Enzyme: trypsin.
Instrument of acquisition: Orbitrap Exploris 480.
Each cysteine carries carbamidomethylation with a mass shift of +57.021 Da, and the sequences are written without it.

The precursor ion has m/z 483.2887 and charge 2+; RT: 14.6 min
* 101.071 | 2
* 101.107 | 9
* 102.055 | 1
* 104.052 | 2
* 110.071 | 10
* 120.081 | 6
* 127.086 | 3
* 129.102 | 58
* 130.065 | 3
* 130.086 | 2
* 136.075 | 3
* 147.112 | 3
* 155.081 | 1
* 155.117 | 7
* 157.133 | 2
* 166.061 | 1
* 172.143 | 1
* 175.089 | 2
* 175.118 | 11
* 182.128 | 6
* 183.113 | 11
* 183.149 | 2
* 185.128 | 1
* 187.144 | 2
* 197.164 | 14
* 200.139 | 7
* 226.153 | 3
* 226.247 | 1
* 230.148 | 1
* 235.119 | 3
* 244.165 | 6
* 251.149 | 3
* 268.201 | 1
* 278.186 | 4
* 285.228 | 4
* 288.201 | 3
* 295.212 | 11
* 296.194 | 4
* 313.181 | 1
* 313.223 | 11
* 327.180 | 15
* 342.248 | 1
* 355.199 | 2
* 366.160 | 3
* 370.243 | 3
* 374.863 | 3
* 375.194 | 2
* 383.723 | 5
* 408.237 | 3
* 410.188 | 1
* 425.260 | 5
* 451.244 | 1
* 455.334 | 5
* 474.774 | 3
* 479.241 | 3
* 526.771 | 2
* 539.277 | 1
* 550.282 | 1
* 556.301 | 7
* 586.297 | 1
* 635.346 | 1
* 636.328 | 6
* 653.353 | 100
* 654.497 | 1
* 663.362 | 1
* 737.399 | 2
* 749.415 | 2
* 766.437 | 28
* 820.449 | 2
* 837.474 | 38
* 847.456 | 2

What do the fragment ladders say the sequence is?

Precursor (2+) at m/z 483.2887: neutral mass 964.563 Da.

y series | from C-terminus | start H2O + H+ (19.018):
y1 175.118: +156.100 = R
y2 288.201: +113.083 = L/I
y3 425.260: +137.059 = H
y4 556.301: +131.041 = M
y5 653.353: +97.052 = P
y6 766.437: +113.084 = L/I
y7 837.474: +71.037 = A
Last y ion to MH+: 128.10 = K

Reading the b ions from the N-terminus, with a proton (1.007) as the start:
b2 200.139: +199.132 = a gap that fits A + K (order open)
b3 313.223: +113.084 = L/I

Assigned peptide KALPMHIR, theoretical mass 964.564 Da. The masses do not tell L from I, so that choice is not read from the ladders.

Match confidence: firm
Peak identities: a1+ 101.107 | M immonium 104.052 | H immonium 110.071 | internal-AL-CO 157.133 | a2+ 172.143 | y1+ 175.118 | b2-H2O+ 182.128 | b2-NH3+ 183.113 | internal-AL 185.128 | b2+ 200.139 | internal-HI 251.149 | a3+ 285.228 | y2+ 288.201 | b3-H2O+ 295.212 | b3-NH3+ 296.194 | b3+ 313.223 | y5++ 327.180 | internal-PMH 366.160 | y6++ 383.723 | y3-NH3+ 408.237 | y3+ 425.260 | precursor-NH3++ 474.774 | internal-LPMH 479.241 | y4-NH3+ 539.277 | y4+ 556.301 | y5-NH3+ 636.328 | y5+ 653.353 | y6-NH3+ 749.415 | y6+ 766.437 | y7-NH3+ 820.449 | y7+ 837.474